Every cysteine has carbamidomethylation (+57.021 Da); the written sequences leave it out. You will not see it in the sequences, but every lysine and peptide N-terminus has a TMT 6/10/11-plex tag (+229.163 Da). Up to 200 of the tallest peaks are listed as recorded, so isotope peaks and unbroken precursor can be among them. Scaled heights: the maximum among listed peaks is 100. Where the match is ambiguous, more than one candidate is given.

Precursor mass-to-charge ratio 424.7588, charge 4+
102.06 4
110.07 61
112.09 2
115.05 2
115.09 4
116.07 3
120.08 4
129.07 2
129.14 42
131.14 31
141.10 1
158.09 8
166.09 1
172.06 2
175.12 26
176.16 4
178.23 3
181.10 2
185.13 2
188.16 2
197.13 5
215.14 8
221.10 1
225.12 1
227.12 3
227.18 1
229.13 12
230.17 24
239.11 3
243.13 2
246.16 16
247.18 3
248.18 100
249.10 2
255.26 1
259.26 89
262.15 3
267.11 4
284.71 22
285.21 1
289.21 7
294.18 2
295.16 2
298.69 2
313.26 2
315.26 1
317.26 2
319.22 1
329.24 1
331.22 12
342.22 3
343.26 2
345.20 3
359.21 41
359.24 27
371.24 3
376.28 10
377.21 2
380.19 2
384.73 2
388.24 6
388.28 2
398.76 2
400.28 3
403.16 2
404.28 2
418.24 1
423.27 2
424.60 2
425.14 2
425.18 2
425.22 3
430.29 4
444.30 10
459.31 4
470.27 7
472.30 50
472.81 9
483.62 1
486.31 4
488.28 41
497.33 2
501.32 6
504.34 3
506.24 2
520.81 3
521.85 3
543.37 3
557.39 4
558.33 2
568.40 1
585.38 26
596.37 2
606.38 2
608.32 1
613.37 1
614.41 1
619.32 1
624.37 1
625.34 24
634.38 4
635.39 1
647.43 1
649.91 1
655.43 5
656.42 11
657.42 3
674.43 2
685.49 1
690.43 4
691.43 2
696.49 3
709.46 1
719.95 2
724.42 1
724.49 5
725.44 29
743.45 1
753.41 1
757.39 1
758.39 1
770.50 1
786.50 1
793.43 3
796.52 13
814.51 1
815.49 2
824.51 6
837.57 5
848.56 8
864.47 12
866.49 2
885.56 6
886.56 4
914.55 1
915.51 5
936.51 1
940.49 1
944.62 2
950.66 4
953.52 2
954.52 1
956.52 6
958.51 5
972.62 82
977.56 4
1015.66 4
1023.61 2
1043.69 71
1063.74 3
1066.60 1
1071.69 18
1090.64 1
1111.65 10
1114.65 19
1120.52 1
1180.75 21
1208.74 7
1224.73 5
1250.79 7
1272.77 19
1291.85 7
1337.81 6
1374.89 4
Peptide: EIKNMVM[Oxidation]K (tentative); else EIKNM[Oxidation]VMK (doubtful)
These differ only in where the modification sits.
Source protein: Uncharacterized protein (HIR78_11175, A0A6M3ZC99)
Protein positions: 9-16
Observed mass: 1695.006 Da
Marked peaks (top candidate):
b2 472.30
tag reporter 129.14
b1 359.21
tag reporter 131.14
whole tag 230.17
a1 331.22
a2 444.30
y1 376.28
y7 1337.81
y6 1224.73
y2-CH4SO 459.31
imm E 102.06

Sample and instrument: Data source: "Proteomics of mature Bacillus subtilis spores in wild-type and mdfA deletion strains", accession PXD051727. The analysed material came from Bacillus subtilis PY79. Recorded for this sample: strain: PY79; material: mature spores; extract: high pH reversed-phase peptide fraction; fraction: 7. Proteins were cut into peptides with trypsin. Source instrument: Orbitrap Fusion.